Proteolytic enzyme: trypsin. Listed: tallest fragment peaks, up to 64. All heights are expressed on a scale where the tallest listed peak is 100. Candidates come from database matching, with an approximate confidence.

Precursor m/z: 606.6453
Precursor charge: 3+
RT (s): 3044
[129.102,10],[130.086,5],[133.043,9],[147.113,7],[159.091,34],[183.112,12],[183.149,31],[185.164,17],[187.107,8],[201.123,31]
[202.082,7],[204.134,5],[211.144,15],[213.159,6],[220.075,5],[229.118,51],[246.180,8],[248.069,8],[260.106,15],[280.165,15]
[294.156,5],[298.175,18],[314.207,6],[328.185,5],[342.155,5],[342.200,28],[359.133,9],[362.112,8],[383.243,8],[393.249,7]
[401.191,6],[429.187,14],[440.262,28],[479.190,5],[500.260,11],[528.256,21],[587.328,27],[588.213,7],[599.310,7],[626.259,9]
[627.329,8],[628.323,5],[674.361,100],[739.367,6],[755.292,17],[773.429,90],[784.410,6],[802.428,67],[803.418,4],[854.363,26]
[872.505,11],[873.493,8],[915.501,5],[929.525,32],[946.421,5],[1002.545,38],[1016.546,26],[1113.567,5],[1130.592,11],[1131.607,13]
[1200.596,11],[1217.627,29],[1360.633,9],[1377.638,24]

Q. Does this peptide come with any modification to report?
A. Yes. Modification entry: carbamidomethylation on C5.

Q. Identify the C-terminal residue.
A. Lysine (K).

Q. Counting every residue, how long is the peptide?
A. A total of 17 residues.

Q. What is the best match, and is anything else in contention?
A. LDIVC[+57.0215]SNSGVVSFGHVK (0.99)

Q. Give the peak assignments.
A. 129.102 y1-H2O | 130.086 y1-NH3 | 133.043 imm(C(cam)) | 147.113 y1 | 185.164 internal-IV-CO | 187.107 internal-VS | 201.123 a2 | 202.082 internal-SN | 213.159 internal-IV | 220.075 internal-C[+57.0215]S-CO | 229.118 b2 | 246.180 y2 | 248.069 internal-C[+57.0215]S | 260.106 internal-VC[+57.0215] | 294.156 internal-GHV | 314.207 a3 | 328.185 internal-DIV | 342.155 internal-FGH | 342.200 b3 | 362.112 internal-C[+57.0215]SN | 383.243 y3 | 429.187 internal-SFGH | 440.262 y4 | 500.260 y10-NH3²⁺ | 587.328 y5 | 674.361 y6 | 773.429 y7 | 872.505 y8 | 929.525 y9 | 946.421 b9 | 1016.546 y10 | 1113.567 y11-NH3 | 1130.592 y11 | 1200.596 y12-NH3 | 1217.627 y12 | 1360.633 b13-H2O | 1377.638 y13